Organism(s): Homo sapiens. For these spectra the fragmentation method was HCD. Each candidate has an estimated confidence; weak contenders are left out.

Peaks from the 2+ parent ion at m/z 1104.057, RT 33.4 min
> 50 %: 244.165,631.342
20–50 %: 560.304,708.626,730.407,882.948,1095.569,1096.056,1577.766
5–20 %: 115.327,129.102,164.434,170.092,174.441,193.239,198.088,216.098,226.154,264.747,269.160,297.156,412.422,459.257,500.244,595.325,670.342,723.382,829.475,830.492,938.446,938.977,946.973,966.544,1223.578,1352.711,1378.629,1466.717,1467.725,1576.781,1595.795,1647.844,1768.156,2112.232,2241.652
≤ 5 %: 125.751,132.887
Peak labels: 244.165: y2, 459.257: y4, 560.304: y5, 631.342: y6, 730.407: y7, 829.475: y8, 966.544: y9, 1095.569: y10, 1466.717: y13, 882.948: y16++, 946.973: y17++, 216.098: b3, 500.244: b6, 1378.629: b13, 1576.781: b15, 129.102: y1-H2O, 226.154: y2-H2O, 1577.766: y14-NH3, 938.446: y17-NH3++, 198.088: b3-H2O, 297.156: b4-H2O, 595.325: b7-H2O, 723.382: b8-H2O, 1223.578: b12-H2O, 1467.725: y13 isotope
Suggested sequence: GGTVQGLQDQQEHVVATSQPK
Est. probability: 0.99
Mods: none | Molecular formula: C92H151N29O34 | Backbone bonds with an ion: 13 of 20 | Measured neutral mass: 2206.099 Da